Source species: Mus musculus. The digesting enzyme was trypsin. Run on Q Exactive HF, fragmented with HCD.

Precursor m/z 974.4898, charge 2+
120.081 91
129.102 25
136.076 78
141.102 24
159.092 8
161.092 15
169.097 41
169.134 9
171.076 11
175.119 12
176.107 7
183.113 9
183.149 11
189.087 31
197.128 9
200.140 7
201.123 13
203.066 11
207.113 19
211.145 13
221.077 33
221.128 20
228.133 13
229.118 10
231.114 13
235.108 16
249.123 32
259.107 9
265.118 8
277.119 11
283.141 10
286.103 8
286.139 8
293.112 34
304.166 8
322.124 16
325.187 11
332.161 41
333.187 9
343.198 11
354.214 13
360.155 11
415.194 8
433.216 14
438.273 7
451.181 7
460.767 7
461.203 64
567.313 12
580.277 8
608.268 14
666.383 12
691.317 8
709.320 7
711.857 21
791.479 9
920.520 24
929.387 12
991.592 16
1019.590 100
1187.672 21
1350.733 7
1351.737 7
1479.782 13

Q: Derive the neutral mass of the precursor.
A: Evaluating 2 × (m/z − 1.00728) gives 1946.965 Da.

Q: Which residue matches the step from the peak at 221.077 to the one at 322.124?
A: The spacing comes out at 101.047. That corresponds to threonine (T), residue mass 101.048.

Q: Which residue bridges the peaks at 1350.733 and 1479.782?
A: Gap: 129.049 | Match: glutamate (E) | Residue mass: 129.043

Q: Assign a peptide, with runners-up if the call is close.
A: KGPAPLNLEVPAYEFTSD
Est. probability: 99%

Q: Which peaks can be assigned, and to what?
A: 221.077 is y2, 322.124 is y3, 929.387 is y8, 354.214 is b4, 791.479 is b8, 920.520 is b9, 460.767 is b9^2, 1019.590 is b10, 1187.672 is b12, 1350.733 is b13, 1479.782 is b14, 203.066 is y2-18, 451.181 is y4-18, 169.097 is b2-17, 991.592 is a10, 161.092 is internal TS-28, 169.134 is internal VP-28, 171.076 is internal TS-18, 183.149 is internal PL-28, 189.087 is internal TS, 197.128 is internal VP, 200.140 is internal LN-28, 201.123 is internal EV-28, 207.113 is internal AY-28, 211.145 is internal PL, 221.128 is internal FT-28, 228.133 is internal LN, 229.118 is internal EV, 231.114 is internal FT-18, 235.108 is internal AY, 249.123 is internal FT, 259.107 is internal EF-18, 265.118 is internal YE-28, 277.119 is internal EF, 293.112 is internal YE, 325.187 is internal PLN, 332.161 is internal PAY, 438.273 is internal PLNL, 461.203 is internal PAYE, 567.313 is internal PLNLE, 608.268 is internal PAYEF, 666.383 is internal PLNLEV, 709.320 is internal PAYEFT, 120.081 is imm(F), 136.076 is imm(Y), 1351.737 is b13 13C